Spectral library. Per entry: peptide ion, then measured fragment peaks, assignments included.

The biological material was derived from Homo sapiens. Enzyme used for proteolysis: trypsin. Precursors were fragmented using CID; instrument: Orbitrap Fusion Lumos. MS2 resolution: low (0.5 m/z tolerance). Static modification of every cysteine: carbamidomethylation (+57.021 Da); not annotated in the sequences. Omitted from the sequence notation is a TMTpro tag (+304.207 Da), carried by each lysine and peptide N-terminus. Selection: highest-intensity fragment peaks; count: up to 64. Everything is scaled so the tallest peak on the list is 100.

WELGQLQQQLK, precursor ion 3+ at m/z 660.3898
[764.95, 100] (b10++); [451.23, 64] (y1); [708.32, 41] (b9++)
[564.28, 35] (y2); [644.44, 25] (b8++); [648.80, 16]
[516.34, 15] (b6++); [692.32, 14] (y3); [1159.50, 11] (b7)
[918.35, 11] (b5); [633.61, 11]; [1031.56, 10] (b6)
[635.66, 9]; [619.89, 9]; [911.19, 8]
[820.37, 8] (y4); [642.26, 8]; [580.23, 8] (b7++)
[733.15, 7]; [594.93, 7]; [616.25, 7]
[452.33, 7] (y1 isotope); [402.01, 7]; [617.83, 6]
[474.89, 6]; [651.16, 6]; [625.28, 6]
[630.49, 6]; [410.67, 6]; [491.17, 5] (b1)
[531.38, 5] (y6++); [466.02, 5]; [450.22, 5]
[639.18, 5]; [522.71, 5]; [587.86, 5]
[764.05, 4]; [699.91, 4]; [756.26, 4]
[547.26, 4] (y2-NH3); [509.61, 4]; [645.67, 4]
[640.42, 4]; [459.69, 4]; [654.27, 4]
[614.24, 4]; [629.39, 4]; [632.13, 4]
[615.28, 4]; [912.31, 3]; [803.28, 3]
[847.36, 3]; [828.96, 3]; [636.99, 3]
[589.18, 3]; [729.89, 3]; [709.29, 3]
[681.58, 3]; [638.06, 3]; [717.21, 3]
[682.98, 3]; [623.88, 3] (y8++); [565.39, 3] (y2 isotope)
[607.59, 3]
Probability: 99%